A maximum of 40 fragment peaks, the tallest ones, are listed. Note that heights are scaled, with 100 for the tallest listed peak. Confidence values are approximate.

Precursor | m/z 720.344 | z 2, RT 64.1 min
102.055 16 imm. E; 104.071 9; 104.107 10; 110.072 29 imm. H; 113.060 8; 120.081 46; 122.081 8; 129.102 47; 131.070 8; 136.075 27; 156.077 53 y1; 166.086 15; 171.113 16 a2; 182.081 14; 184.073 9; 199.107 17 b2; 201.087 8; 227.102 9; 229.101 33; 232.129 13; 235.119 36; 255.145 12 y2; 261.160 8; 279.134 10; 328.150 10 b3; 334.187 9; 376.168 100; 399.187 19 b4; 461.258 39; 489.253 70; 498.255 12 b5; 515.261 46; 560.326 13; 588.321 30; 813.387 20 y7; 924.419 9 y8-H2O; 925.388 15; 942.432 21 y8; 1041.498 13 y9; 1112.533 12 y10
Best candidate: TPEAVEGWSDLVH (very high, 99%)
Mods: none
Cleavages seen: 7 of 12
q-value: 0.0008
Protein match: Divergent protein kinase domain 2A (DIPK2A, Q8NDZ4)

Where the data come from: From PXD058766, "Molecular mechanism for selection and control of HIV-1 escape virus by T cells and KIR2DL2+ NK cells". Organisms in this study: Homo sapiens and Human immunodeficiency virus 1. Recorded for this sample: strain: CD4.221-C*12:02; material: B lymphoblastoid cells; treatment: HIV-1 NL4-3 PolV472A infection; genotype: virus Pol V472A mutant; time: 3 days post infection; extract: HLA class I peptides (W6/32 immunoprecipitation); fraction: odd fraction pool. Digestion enzyme: none used. Mass spectrometer: Q Exactive HF.